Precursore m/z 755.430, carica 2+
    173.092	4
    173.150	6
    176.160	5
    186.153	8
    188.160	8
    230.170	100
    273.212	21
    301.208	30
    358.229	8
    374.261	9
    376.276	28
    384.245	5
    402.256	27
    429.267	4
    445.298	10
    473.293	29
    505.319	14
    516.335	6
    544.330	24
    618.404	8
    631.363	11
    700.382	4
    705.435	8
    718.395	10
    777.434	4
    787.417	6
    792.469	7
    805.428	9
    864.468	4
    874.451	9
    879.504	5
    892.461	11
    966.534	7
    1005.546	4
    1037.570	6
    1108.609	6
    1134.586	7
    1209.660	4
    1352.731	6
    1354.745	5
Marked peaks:
230.170	cleaved tag
301.208	b1
473.293	b3
376.276	y1
402.256	b2
544.330	b4
273.212	a1
505.319	y2
631.363	b5
892.461	b8
445.298	a3
718.395	b6
874.451	b8-18
374.261	a2
805.428	b7
705.435	y4
618.404	y3
792.469	y5
1134.586	b10
966.534	y7
516.335	a4
1108.609	y9
1037.570	y8
787.417	b7-18
879.504	y6
384.245	b2-18
173.092	int. TA
700.382	b6-18
1209.660	y10
864.468	a8
1005.546	b9
777.434	a7
Proposed peptide: (tmt)-ATAASSSSLEK(tmt)
Estimated confidence: secure
PTMs: a TMT 6/10/11-plex tag on the N-terminus and a TMT 6/10/11-plex tag on K11; Chemical formula: C58[13C]8H114N14[15N]2O23; Monoisotopic mass: 1508.8452 Da; Intensity explained: 90%; Bond coverage: 10 of 10; Neutral mass: 1508.845 Da

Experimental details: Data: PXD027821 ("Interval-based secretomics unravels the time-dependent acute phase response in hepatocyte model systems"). The sample material stems from Homo sapiens. Sample details: material: secretome (cell culture supernatant). Proteins were digested with trypsin. Recorded on Q Exactive.